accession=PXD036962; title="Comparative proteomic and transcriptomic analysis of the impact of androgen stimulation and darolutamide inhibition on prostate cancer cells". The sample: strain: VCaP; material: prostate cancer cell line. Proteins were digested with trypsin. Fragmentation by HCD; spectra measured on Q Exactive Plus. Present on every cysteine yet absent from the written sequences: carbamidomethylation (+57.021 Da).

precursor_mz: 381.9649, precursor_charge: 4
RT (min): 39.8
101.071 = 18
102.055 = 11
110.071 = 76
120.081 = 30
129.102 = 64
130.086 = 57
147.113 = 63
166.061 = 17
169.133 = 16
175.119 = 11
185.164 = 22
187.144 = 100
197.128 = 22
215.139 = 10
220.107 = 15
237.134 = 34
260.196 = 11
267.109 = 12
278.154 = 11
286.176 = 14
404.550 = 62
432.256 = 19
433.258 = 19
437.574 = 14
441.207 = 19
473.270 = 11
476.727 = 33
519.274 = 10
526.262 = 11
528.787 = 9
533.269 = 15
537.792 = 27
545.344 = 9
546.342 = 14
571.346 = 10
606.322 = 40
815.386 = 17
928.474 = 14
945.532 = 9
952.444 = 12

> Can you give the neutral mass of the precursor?
Using (m/z − 1.00728) × 4, the mass is 1523.830 Da.

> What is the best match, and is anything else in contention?
TIVHESERLEALK
Estimated probability: 0.99

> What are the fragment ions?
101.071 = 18 unassigned
102.055 = 11 imm E
110.071 = 76 imm H
120.081 = 30 unassigned
129.102 = 64 y1-H2O
130.086 = 57 y1-NH3
147.113 = 63 y1
166.061 = 17 unassigned
169.133 = 16 unassigned
175.119 = 11 unassigned
185.164 = 22 unassigned
187.144 = 100 a2
197.128 = 22 b2-H2O
215.139 = 10 b2
220.107 = 15 unassigned
237.134 = 34 int(VH)
260.196 = 11 y2
267.109 = 12 int(HE)
278.154 = 11 unassigned
286.176 = 14 unassigned
404.550 = 62 y10^3+
432.256 = 19 unassigned
433.258 = 19 b4-H2O
437.574 = 14 y11^3+
441.207 = 19 unassigned
473.270 = 11 y8^2+
476.727 = 33 unassigned
519.274 = 10 unassigned
526.262 = 11 unassigned
528.787 = 9 y9-H2O^2+
533.269 = 15 unassigned
537.792 = 27 y9^2+
545.344 = 9 unassigned
546.342 = 14 unassigned
571.346 = 10 unassigned
606.322 = 40 y10^2+
815.386 = 17 unassigned
928.474 = 14 unassigned
945.532 = 9 y8
952.444 = 12 unassigned